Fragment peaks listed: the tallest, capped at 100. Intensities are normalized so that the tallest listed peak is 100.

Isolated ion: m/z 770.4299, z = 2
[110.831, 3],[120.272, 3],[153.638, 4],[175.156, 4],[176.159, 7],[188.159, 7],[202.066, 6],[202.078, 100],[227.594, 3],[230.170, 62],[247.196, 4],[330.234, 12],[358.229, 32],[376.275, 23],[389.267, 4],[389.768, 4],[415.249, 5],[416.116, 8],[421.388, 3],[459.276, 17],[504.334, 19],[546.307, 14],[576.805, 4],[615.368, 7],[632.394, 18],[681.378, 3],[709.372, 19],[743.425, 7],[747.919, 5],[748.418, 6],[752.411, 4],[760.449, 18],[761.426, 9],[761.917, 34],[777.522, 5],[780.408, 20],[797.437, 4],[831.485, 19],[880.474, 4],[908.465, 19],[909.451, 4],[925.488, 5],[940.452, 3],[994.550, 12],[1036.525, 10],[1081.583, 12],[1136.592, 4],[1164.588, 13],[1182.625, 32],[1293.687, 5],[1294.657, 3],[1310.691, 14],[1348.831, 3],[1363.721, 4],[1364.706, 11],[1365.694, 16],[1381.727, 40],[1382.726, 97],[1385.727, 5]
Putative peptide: (+229.16)-QTSYAQQQK(+229.16) (confidence 0.99)
Monoisotopic mass: 1538.8459 Da
Mass error: -0.4 ppm
Backbone bonds with an ion: 8 of 8
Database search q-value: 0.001
Precursor neutral mass: 1538.845 Da
Peak identities:
- intact tag, 230.170
- a1, 330.234
- b1, 358.229
- y1, 376.275
- b2, 459.276
- y2, 504.334
- b3, 546.307
- y3-NH3, 615.368
- y3, 632.394
- a4, 681.378
- b4, 709.372
- y4-NH3, 743.425
- a5, 752.411
- y4, 760.449
- parent-H2O²⁺, 761.426
- parent-NH3²⁺, 761.917
- b5, 780.408
- y5, 831.485
- a6, 880.474
- b6, 908.465
- y6, 994.550
- b7, 1036.525
- y7, 1081.583
- a8, 1136.592
- b8, 1164.588
- y8, 1182.625

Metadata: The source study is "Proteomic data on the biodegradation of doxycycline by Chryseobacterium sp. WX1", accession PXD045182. The biological source of the sample is Chryseobacterium sp. P567. Sample details: strain: WX1; material: cells; time: 24 h; medium: doxycycline degradation medium. The proteins underwent trypsin digestion. Mass spectrometer Orbitrap Exploris 480, fragmentation HCD.